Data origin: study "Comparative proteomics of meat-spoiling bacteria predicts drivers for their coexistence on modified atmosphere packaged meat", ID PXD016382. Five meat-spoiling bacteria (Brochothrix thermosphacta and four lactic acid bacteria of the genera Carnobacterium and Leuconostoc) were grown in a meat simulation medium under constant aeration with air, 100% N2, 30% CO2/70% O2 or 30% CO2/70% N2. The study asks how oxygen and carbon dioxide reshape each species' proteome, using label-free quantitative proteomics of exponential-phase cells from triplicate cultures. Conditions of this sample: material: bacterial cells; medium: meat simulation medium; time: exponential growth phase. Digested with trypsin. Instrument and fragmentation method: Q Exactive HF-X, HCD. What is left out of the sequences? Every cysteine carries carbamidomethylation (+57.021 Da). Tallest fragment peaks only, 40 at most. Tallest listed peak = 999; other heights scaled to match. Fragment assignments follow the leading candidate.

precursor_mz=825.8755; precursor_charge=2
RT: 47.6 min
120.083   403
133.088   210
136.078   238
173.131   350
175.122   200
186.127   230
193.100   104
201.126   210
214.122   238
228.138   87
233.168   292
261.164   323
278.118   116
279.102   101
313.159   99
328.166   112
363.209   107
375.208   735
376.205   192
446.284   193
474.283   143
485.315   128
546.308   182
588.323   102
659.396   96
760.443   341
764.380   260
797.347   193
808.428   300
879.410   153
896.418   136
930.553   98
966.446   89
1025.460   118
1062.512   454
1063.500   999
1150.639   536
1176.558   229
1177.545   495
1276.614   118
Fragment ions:
120.08,imm(F)
136.08,imm(Y)
173.13,a2
201.13,b2
797.35,y7
896.42,y8
1025.46,y9
Call: SIYDFEVTEM(ox)SGEK 0.90
Modified residues: oxidation on M10 | Formula: C71H107N15O28S | Precursor error: +14.2 ppm | Explained intensity: 17% | Bonds covered: 4 of 13 | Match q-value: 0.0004